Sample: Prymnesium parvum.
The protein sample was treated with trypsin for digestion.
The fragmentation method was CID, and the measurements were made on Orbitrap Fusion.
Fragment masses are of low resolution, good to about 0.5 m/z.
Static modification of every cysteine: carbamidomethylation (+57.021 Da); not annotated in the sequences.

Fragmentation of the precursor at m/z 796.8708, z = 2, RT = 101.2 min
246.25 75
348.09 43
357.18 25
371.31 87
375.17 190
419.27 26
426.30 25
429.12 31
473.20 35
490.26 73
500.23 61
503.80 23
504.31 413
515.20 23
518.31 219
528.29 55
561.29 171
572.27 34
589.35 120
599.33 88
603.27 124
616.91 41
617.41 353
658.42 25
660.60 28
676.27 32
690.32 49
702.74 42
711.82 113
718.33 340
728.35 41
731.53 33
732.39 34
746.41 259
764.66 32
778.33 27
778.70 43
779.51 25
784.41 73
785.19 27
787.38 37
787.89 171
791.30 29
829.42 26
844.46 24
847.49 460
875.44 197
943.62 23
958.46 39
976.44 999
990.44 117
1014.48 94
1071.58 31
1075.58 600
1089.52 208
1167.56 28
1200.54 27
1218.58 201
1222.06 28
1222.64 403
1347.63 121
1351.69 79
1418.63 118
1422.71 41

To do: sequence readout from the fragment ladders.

Precursor m/z 796.8708, charge 2+, neutral mass 1591.727 Da.

y series (read from the C-terminus; start 19.018, water plus a proton):
y2 246.25: +227.23 = a gap that could be A + R, or K/Q + V, or L/I + N
y3 375.17: +128.92 = E
y4 504.31: +129.14 = E
y5 603.27: +98.96 = V
y6 718.33: +115.06 = D
y7 847.49: +129.16 = E
y8 976.44: +128.95 = E
y9 1075.58: +99.14 = V
y10 1222.64: +147.06 = F
y11 1351.69: +129.05 = E
y12 1422.71: +71.02 = A
From the final y ion to the whole peptide (MH+): 170.02 = a gap that could be A + V, or G + L/I

From the N-terminus, the b series, with one proton (1.007) as its origin:
b(n) 371.31: +370.30 = a gap of unknown composition
b(n) 518.31: +147.00 = F
b(n) 617.41: +99.10 = V
b(n) 746.41: +129.00 = E
b(n) 875.44: +129.03 = E
b(n) 990.44: +115.00 = D
b(n) 1089.52: +99.08 = V
b(n) 1218.58: +129.06 = E
b(n) 1347.63: +129.05 = E
b(n) 1418.63: +71.00 = A
Delta (MH+ - H2O - last b): 156.09 = R

Together the steps give <170.02>AEFVEEDVEEAR, with each open stretch written as its mass.

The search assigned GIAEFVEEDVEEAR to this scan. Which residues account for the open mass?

Gap 170.02 -> GI (170.106)
Whole peptide: calculated 1591.737 Da, measured 1591.727.

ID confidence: 99%
Annotated peaks:
246.25	y2
357.18	y3-18
371.31	b4
375.17	y3
490.26	a5
500.23	b5-18
504.31	y4
518.31	b5
589.35	a6
599.33	b6-18
603.27	y5
617.41	b6
676.27	y11(2+)
711.82	y12(2+)
718.33	y6
728.35	b7-18
746.41	b7
787.89	p-18(2+)
829.42	y7-18
847.49	y7
875.44	b8
958.46	y8-18
976.44	y8
990.44	b9
1071.58	b10-18
1075.58	y9
1089.52	b10
1200.54	b11-18
1218.58	b11
1222.64	y10
1347.63	b12
1351.69	y11
1418.63	b13
1422.71	y12